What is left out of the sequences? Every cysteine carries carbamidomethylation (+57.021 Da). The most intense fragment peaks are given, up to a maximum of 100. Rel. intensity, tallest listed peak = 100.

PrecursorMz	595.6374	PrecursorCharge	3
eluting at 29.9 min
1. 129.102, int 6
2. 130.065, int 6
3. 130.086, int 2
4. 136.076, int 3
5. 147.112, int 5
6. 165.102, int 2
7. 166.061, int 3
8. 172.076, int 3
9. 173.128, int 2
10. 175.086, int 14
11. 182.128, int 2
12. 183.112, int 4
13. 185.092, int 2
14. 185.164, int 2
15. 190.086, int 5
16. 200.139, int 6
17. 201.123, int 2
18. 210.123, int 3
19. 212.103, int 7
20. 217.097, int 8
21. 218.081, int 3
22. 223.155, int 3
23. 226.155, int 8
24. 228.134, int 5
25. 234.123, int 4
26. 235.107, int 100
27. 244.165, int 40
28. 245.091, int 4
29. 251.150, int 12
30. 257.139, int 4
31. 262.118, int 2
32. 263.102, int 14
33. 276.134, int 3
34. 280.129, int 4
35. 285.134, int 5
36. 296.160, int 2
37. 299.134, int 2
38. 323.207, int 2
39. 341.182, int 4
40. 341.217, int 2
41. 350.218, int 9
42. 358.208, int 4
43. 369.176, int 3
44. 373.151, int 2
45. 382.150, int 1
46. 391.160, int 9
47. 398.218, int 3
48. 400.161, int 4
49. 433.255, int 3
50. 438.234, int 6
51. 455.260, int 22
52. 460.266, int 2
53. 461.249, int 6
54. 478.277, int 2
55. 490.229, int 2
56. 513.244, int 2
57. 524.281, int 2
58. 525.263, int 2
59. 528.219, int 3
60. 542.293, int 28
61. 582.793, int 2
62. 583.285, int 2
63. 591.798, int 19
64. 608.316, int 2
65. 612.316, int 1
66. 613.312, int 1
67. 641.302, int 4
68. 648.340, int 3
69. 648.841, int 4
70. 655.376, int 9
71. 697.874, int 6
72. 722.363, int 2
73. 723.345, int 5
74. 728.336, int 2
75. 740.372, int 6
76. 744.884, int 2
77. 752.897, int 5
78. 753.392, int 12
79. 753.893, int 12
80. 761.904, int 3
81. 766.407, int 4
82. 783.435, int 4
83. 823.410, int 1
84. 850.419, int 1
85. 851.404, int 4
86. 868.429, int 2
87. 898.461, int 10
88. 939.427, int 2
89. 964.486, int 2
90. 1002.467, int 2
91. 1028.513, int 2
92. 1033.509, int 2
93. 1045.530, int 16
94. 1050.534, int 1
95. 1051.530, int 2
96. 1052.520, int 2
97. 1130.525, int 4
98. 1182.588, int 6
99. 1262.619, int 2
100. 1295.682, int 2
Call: DFQVLHFDQISPNPK 99%
Mods: none; Chemical formula: C82H121N21O24; Calculated monoisotopic mass: 1783.8893 Da; Error: +0.6 ppm; Intensity explained: 79%; Protein: NADPH-dependent butanol dehydrogenase (COPRO5265_1050, B5Y9C1); Position in protein: 55-69; Precursor neutral mass: 1783.890 Da
Marked peaks: a(2)+ (235.107) | y(2)+ (244.165) | y(5)+ (542.293) | y(4)+ (455.260) | y(10)++ (591.798) | y(9)+ (1045.530) | b(2)+ (263.102) | y(13)-NH3++ isotope (753.893) | y(13)-NH3++ (753.392) | internal LH (251.150) | y(8)+ (898.461) | b(3)+ (391.160) | internal VLH (350.218) | y(6)+ (655.376) | y(2)-H2O+ (226.155) | internal PN (212.103) | y(1)-H2O+ (129.102) | y(4)-NH3+ (438.234) | b(6)+ (740.372) | y(12)++ (697.874) | y(10)+ (1182.588) | internal HF (285.134) | y(4)++ (228.134) | y(1)+ (147.112) | y(13)-H2O++ (752.897) | b(6)-NH3+ (723.345) | y(7)+ (783.435) | internal HFD (400.161) | y(7)-NH3+ (766.407) | y(11)++ isotope (648.841) | y(3)+ (358.208) | y(3)-NH3+ (341.182) | b(2)-H2O+ (245.091) | b(9)+ (1130.525) | internal IS-H2O (183.112) | internal HF-CO (257.139) | y(13)++ (761.904) | internal LH-CO (223.155) | y(11)++ (648.340) | internal HFDQ (528.219) | internal LHF (398.218) | internal FQ (276.134) | y(1)-NH3+ (130.086) | y(11)+ (1295.682) | b(6)-H2O+ (722.363) | b(8)+ (1002.467) | internal LHFD (513.244) | b(4)+ (490.229) | internal IS (201.123) | y(10)-NH3++ (583.285) | internal QVLH (478.277) | internal SP (185.092) | b(3)-H2O+ (373.151) | internal QVL (341.217) | y(5)-H2O+ (524.281) | internal SPN (299.134) | y(5)-NH3+ (525.263) | y(10)-H2O++ (582.793) | internal IS-CO (173.128)

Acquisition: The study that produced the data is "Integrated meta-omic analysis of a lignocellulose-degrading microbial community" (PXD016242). Recorded for this sample: organism: SEM1b microbial consortium (Ruminiclostridium thermocellum, Coprothermobacter proteolyticus, Methanothermobacter thermautotrophicus and others); material: cells from culture; medium: spruce cellulose medium; time: 18 h. The digestion used trypsin. Mass spectrometer: Q Exactive. Fragmentation method: HCD.